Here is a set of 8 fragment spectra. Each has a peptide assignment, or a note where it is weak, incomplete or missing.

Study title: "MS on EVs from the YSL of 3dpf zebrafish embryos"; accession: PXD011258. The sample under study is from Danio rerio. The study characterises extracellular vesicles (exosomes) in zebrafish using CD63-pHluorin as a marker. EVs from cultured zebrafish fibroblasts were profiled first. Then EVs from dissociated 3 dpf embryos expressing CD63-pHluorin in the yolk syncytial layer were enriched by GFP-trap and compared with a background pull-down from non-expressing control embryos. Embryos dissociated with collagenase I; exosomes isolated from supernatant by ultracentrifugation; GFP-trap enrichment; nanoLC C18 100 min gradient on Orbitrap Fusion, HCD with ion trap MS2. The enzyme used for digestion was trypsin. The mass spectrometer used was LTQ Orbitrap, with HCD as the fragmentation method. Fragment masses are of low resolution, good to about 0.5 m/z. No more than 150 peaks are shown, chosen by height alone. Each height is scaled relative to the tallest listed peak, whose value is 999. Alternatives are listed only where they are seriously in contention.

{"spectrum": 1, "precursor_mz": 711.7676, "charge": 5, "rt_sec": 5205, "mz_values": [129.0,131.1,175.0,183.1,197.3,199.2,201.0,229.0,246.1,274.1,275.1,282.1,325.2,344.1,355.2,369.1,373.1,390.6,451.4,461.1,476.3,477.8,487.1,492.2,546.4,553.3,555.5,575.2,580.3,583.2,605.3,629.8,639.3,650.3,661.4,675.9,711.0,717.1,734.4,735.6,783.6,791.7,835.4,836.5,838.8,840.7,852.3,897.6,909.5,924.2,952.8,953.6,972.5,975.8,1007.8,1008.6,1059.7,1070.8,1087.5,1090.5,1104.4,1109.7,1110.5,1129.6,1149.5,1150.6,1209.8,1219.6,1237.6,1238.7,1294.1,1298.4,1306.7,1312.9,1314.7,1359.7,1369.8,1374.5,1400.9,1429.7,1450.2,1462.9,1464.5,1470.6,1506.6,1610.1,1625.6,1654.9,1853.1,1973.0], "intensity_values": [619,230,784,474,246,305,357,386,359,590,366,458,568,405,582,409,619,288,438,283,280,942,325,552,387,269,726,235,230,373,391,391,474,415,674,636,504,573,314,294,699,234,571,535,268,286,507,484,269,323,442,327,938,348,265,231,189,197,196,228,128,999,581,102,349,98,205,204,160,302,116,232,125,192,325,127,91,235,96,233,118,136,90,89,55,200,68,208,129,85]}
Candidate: [+42.0106]-AC[+57.0215]VIHGGDLKDLSPEQLDDVLKHHTEIVFAR (high)
Monoisotopic mass: 3553.7988 Da
Organism: Danio rerio
Fragment annotation:
ion	m/z
y1	175.0
y3++	197.3
y2 or a2	246.1
b2	274.1
b7++	369.1
b3	373.1
y4	492.2
y9++	555.5
y5	605.3
b12++	661.4
y11++	675.9
y6	734.4
y7	835.4
y14++	840.7
b8	852.3
y8	972.5
y9	1109.7
y9 isotope	1110.5
y10-H2O	1219.6
y10	1237.6
y24-H2O++	1400.9
y25-NH3++ or y25-H2O++	1429.7
b18-H2O	1973.0

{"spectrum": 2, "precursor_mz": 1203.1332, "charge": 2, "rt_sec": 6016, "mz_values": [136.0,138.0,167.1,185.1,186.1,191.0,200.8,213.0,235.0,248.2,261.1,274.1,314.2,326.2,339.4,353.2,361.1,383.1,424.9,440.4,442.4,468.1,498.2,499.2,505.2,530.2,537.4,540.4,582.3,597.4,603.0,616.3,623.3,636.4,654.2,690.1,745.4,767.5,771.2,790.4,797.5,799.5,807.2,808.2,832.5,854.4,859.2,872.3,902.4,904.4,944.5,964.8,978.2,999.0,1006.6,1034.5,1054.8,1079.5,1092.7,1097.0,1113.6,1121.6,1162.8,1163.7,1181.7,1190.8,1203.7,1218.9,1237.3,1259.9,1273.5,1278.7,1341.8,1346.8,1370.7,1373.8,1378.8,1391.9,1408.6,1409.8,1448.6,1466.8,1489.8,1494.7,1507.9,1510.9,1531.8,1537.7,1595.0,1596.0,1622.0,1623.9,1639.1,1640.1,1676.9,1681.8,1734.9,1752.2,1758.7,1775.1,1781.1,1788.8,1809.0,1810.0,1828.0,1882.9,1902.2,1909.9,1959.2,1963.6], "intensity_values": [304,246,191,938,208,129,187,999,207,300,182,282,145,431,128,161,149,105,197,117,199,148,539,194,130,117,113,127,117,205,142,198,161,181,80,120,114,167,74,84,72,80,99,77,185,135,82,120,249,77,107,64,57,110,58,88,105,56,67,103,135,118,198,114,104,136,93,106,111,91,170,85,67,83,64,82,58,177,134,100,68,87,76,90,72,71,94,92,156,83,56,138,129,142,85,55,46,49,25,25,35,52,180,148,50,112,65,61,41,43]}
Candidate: [+26.0157]-SVLGDVGITEVFSDRADLSGITK (high)
Monoisotopic mass: 2404.2486 Da
Organism: Bos taurus
Fragment annotation:
ion	m/z
a2	185.1
b2	213.0
y2	248.2
b3	326.2
y3	361.1
b4	383.1
b5	498.2
b5 isotope	499.2
y5	505.2
b6	597.4
b7-H2O	636.4
b7	654.2
b8	767.5
y11	1162.8
y11 isotope	1163.7
y13	1408.6
y13 isotope	1409.8
y14	1537.7
y15	1639.1
y15 isotope	1640.1
y16-NH3	1734.9
y16	1752.2
y17	1809.0
y17 isotope	1810.0
b18-H2O	1882.9

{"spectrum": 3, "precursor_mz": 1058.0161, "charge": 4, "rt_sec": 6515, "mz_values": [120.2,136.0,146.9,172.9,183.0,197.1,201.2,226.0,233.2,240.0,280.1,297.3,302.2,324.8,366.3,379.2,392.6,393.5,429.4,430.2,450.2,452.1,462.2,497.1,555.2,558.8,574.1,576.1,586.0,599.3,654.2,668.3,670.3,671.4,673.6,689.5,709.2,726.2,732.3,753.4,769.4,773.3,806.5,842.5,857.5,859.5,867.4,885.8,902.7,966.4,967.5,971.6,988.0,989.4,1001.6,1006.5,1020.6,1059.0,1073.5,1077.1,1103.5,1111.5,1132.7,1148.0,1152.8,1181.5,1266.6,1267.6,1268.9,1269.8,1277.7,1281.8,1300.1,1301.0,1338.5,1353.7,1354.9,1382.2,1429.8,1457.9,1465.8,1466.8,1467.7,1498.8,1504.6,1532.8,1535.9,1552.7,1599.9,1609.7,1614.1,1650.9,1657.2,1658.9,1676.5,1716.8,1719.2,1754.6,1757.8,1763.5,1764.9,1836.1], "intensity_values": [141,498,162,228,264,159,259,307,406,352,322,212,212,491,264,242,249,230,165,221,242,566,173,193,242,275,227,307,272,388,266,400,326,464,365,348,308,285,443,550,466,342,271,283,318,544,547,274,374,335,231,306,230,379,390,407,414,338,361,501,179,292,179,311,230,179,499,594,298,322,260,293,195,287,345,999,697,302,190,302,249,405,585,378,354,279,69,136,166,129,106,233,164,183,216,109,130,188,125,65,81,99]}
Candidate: [+42.0106]-ANSHFATAFYQHLADSKNNNDNIFLSPLSISTAFAMTK (high)
Monoisotopic mass: 4228.0324 Da
Organism: Bos taurus
Fragment annotation:
ion	m/z
F immonium	120.2
Y immonium	136.0
y1	146.9
y3	379.2
y4	450.2
b4	452.1
b5	599.3
y6	668.3
b6	670.3
b12++	709.2
y7	769.4
b17++	966.4
b9	989.4
y12	1266.6
y13	1353.7
y13 isotope	1354.9
b24++	1382.2
b25-H2O++	1429.8
y14	1466.8
b15	1716.8

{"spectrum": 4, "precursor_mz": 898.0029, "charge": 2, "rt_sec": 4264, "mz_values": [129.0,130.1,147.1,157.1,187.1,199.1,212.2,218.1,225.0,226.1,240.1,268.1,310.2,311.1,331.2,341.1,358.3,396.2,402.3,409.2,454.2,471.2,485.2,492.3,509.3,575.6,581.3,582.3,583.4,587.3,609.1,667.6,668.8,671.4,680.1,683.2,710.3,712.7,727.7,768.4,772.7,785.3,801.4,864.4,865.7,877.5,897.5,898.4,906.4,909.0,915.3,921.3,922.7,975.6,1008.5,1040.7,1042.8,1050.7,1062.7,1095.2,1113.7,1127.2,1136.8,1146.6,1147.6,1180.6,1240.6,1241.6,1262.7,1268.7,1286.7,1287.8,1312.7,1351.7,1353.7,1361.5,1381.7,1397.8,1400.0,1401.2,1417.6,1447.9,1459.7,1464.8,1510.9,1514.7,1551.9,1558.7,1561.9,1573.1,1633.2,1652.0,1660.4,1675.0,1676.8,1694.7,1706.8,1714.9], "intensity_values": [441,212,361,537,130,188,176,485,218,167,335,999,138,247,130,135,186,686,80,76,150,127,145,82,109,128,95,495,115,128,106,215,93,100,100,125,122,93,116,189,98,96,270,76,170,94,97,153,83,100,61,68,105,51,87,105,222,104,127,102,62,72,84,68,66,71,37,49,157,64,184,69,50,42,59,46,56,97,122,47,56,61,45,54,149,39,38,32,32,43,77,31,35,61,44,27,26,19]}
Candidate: [+26.0157]-LQQLEDKLNNELLAK (high)
Monoisotopic mass: 1793.9887 Da
Organism: Bos taurus
Fragment annotation:
ion	m/z
y1-H2O	129.0
y1	147.1
y2	218.1
a2	240.1
b2	268.1
y3	331.2
b3	396.2
b4-NH3	492.3
b4	509.3
y7	801.4
b7-NH3	864.4
y11-H2O	1268.7
y11	1286.7
y11 isotope	1287.8
b11	1351.7
y12-H2O	1381.7
b12	1464.8

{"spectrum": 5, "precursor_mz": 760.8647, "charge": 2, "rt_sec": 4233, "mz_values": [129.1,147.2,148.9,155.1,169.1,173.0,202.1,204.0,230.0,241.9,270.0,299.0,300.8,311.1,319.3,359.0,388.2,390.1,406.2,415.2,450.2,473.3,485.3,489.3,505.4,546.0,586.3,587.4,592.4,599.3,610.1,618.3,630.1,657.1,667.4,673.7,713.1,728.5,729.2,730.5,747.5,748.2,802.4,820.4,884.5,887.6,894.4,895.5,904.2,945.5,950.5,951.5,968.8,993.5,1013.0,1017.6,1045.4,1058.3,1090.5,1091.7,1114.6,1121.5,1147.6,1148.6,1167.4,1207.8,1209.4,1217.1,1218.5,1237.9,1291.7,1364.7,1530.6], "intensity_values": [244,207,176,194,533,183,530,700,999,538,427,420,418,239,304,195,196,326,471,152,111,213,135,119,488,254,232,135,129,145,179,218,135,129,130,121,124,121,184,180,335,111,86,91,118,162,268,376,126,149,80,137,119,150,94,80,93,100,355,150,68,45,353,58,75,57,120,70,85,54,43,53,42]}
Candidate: NDGSGPVFEIVSN[+0.9840]GK (very high)
Monoisotopic mass: 1519.7155 Da
Organism: Danio rerio
Fragment annotation:
ion	m/z
y1-H2O	129.1
y1	147.2
a2	202.1
y2	204.0
b2	230.0
b3-NH3	270.0
y3	319.3
y4-H2O	388.2
y4	406.2
y5	505.4
y10++	546.0
a7	599.3
b7-NH3	610.1
y6	618.3
y7	747.5
y8	894.4
y9	993.5
y10	1090.5
y11	1147.6
y11 isotope	1148.6
y13	1291.7

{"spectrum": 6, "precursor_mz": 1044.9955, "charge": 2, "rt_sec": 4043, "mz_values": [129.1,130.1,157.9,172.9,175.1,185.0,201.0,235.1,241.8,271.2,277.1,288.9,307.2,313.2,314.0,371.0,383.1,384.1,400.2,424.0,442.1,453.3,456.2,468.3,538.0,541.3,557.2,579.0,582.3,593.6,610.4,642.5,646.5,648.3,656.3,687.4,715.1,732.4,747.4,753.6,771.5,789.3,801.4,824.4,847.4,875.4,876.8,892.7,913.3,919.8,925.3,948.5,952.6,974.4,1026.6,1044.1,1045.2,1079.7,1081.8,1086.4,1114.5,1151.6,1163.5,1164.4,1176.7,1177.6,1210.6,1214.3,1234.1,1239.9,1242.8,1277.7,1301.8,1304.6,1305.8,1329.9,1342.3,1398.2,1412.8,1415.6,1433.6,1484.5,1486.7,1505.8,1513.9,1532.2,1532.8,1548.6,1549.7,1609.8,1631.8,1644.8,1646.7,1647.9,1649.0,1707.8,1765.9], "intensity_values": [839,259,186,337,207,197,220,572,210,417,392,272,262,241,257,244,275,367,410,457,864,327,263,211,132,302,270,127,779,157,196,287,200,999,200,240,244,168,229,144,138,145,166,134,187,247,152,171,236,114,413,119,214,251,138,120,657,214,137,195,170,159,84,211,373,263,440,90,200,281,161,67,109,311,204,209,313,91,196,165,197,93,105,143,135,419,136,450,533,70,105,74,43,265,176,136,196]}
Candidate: [+42.0106]-DFHVDEQTTVKVPMMNR (moderate)
Fragment annotation:
ion	m/z
b1	157.9
y1	175.1
y2-H2O	271.2
a2	277.1
y2	288.9
b3-H2O	424.0
b3	442.1
b4	541.3
y5	648.3
b5	656.3
y6	747.4
y14++	824.4
y7	875.4
b7	913.3
y8	974.4
y10	1176.7
y10 isotope	1177.6
y11	1304.6
y11 isotope	1305.8
y12-H2O	1415.6
y12	1433.6
y13	1548.6
y13 isotope	1549.7
y14	1647.9
y14 isotope	1649.0

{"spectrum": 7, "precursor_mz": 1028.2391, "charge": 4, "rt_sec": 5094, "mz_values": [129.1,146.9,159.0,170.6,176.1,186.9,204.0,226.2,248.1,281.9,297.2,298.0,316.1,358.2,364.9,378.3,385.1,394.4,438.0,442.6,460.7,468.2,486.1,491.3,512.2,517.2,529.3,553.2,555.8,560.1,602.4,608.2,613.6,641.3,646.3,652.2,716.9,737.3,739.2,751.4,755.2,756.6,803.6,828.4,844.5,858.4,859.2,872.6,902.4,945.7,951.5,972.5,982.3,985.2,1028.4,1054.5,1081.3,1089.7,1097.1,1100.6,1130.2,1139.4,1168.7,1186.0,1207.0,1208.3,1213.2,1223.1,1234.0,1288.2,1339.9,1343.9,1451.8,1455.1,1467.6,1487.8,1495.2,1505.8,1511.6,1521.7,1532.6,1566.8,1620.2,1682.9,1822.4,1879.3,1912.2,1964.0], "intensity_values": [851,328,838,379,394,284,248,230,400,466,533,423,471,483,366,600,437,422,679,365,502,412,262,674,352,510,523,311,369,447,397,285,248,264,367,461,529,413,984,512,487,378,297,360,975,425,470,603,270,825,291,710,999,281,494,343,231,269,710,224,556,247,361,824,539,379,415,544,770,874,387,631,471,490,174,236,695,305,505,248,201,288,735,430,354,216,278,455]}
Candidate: VSNGAGTM[+15.9949]SVSLVADENPFAQGALRSEDC[+57.0215]FILDHGKDGK via the M+1 peak (high)
Monoisotopic mass: 4107.9266 Da
Organism: Bos taurus
Fragment annotation:
ion	m/z
y1-H2O	129.1
y1	146.9
a2	159.0
y2	204.0
b4	358.2
b6	486.1
y6	641.3
y7	756.6
y23+++	859.2
b10-H2O or y24+++	902.4
b20++ or y9	982.3
y30+++	1097.1
y23++	1288.2
y27++	1495.2
b20	1964.0

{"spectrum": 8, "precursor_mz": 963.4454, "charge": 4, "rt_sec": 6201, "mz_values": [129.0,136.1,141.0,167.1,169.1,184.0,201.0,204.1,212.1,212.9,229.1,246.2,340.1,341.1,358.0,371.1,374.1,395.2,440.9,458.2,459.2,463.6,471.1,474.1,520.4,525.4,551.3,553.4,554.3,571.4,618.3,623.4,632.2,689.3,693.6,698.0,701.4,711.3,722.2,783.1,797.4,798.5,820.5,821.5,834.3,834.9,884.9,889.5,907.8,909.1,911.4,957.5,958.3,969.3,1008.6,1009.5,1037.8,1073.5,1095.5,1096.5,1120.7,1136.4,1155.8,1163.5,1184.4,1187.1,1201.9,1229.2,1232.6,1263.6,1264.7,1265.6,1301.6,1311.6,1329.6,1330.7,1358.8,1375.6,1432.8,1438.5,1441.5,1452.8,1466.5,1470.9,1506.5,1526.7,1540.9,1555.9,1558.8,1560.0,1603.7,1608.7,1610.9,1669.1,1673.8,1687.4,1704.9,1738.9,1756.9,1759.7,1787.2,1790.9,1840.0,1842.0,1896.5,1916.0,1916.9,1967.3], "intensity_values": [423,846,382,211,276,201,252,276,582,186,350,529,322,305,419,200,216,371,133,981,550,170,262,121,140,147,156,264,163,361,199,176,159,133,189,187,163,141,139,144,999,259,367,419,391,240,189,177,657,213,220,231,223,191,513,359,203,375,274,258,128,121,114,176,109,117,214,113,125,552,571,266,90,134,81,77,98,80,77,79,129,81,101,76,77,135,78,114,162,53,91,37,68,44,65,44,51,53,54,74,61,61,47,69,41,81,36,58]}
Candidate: FKDC[+57.0215]C[+57.0215]QEKTPMEIFVC[+57.0215]AYFMPASPNPELPDVK via the M+2 peak (very high)
Monoisotopic mass: 3847.7428 Da
Organism: Bos taurus
Fragment annotation:
ion	m/z
y1-H2O	129.0
Y immonium	136.1
y2-NH3	229.1
y2	246.2
b3-NH3	374.1
y4	458.2
b4	551.3
y5-H2O	553.4
y5	571.4
y13++	698.0
b5	711.3
y7	797.4
y7 isotope	798.5
b13++	834.3
b14++	907.8
y8	911.4
b15++	957.5
y9	1008.6
y9 isotope	1009.5
b16++	1037.8
y10	1095.5
b30+++	1201.9
y12	1263.6
y25++	1441.5
b25++ or a12	1526.7
b28-H2O++	1687.4
y15	1704.9
y30++	1787.2